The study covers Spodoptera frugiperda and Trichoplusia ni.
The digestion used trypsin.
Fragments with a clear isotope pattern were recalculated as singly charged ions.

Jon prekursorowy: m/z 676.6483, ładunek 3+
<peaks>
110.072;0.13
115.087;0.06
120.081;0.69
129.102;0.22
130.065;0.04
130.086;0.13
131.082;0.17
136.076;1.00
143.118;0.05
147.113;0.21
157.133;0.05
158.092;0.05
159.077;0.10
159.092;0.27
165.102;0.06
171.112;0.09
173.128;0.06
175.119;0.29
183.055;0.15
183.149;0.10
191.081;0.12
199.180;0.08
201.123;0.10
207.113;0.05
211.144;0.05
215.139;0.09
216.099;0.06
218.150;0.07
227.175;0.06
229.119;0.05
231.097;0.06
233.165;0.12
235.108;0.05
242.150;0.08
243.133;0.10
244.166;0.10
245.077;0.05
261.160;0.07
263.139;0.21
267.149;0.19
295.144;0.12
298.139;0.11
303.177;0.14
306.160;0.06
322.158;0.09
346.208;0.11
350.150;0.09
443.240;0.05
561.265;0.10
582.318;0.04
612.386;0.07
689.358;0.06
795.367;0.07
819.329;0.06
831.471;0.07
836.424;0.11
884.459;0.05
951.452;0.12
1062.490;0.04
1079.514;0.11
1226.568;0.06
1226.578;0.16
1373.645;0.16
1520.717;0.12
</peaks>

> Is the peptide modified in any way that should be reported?
No, none.

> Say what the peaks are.
175.119 y1 +R, 303.177 y2 +Q, 561.265 y4 +EE, 689.358 y5 +K, 836.424 y6 +F, 951.452 y7 +D, 1079.514 y8 +Q, 1226.578 y9 +F, 1373.645 y10 +F, 1520.717 y11 +F, 159.077 b2 +SA, 158.092 y1-NH3, 1062.490 y8-NH3, 131.082 a2, 207.113 internal AY-CO, 235.108 internal AY, 267.149 internal FF-CO, 295.144 internal FF, 350.150 internal YW, 120.081 imm F, 136.076 imm Y, 159.092 imm W

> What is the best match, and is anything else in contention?
SAYWFFFQDFKEEQR
Probability correct: 99%
Also possible: none

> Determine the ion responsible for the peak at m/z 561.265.
Ion: y4. m/z: 561.265. Corresponds to the last 4 residues (EEQR), charge 1+.

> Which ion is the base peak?
The peak at m/z 136.076 is the ion imm Y, which here means the immonium ion of tyrosine.

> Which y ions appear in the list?
y1, y2, y4, y5, y6, y7, y8, y9, y10 and y11.

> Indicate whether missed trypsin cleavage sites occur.
It contains 1, located after K11.